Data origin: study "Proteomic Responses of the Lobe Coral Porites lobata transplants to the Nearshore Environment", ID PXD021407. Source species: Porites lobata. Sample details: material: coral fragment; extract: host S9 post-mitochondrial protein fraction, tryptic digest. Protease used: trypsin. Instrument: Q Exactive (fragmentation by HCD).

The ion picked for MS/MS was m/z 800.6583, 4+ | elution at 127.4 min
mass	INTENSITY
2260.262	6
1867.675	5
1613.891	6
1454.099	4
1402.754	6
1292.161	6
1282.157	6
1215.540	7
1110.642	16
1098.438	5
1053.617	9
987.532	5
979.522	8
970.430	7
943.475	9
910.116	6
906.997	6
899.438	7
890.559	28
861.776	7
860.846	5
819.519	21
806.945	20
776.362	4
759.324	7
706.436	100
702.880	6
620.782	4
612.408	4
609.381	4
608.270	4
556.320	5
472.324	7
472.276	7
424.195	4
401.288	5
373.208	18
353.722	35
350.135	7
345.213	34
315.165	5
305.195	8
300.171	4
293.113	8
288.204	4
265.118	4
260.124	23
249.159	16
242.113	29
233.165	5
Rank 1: TTGIVM(ox)DSGDGVTHTVPIYEGYALPHAIIR [weak] or TTGIVM(ox)DSGDGVTHTVPIYEGYALPHAILR [weak]
Mass alone cannot separate the I and L versions.
Neutral mass: 3198.604 Da
Assigned peaks under the best match: 242.113 is b3-H2O+, 260.124 is b3+, 265.118 is internal-YE-CO, 288.204 is y2+, 293.113 is internal-YE, 305.195 is y5++, 345.213 is a4+, 350.135 is internal-YEG, 353.722 is y6++, 373.208 is b4+, 401.288 is y3+, 472.276 is b5+, 472.324 is y4+, 609.381 is y5+, 706.436 is y6+, 806.945 is y14++, 819.519 is y7+, 890.559 is y8+, 899.438 is b18++, 906.997 is y16++, 1053.617 is y9+, 1110.642 is y10+, 1282.157 is y24-H2O++, 1402.754 is y12+